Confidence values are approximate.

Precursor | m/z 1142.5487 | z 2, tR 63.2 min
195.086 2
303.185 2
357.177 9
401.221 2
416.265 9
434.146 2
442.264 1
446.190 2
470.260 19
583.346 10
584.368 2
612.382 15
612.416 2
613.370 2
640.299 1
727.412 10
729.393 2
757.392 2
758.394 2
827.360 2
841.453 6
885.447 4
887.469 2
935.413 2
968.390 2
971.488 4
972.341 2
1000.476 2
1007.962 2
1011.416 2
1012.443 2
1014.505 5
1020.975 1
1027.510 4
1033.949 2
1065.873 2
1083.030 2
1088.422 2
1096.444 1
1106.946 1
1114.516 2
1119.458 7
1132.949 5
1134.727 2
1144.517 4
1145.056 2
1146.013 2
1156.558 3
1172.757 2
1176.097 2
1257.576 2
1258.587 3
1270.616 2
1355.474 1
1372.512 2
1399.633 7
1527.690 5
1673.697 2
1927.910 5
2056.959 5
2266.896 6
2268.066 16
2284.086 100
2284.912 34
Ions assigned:
y3 +LQR	416.265
y5 +PV	612.382
y6 +D	727.412
y7 +N	841.453
y9 +GE	1027.510
y10 +E	1156.558
y11 +N	1270.616
y12 +E	1399.633
y13 +Q	1527.690
y16 +LIC(+71.04)	1927.910
y17 +E	2056.959
b3 +NIE	357.177
b4 +L	470.260
b5 +I	583.346
b6 +C(+71.04)	757.392
b7 +Q	885.447
b8 +E	1014.505
b10 +NE	1257.576
a4	442.264
a6	729.393
p	2284.086
int(LIC(+71.04))	401.221
Sequence: NIELIC(+71.04)QENEGENDPVLQR
Estimated confidence: almost certain, 99%
Mods: propionamide on C6 | Formula: C94H154N28O36S | Calculated mass: 2283.0801 Da | Bond coverage: 13 of 18 | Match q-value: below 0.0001 | From protein: Microtubule-associated protein RP/EB family member 1 (MAPRE1, Q15691) | Taxon: Homo sapiens | Observed mass: 2283.083 Da

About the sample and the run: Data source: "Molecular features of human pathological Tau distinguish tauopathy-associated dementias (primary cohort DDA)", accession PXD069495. In terms of species, the sample is from Homo sapiens. Sample conditions: material: cerebral cortex; clinical group: Alzheimer disease; extract: sarkosyl-insoluble fraction. For digestion, trypsin was used. The spectra were recorded on timsTOF Pro.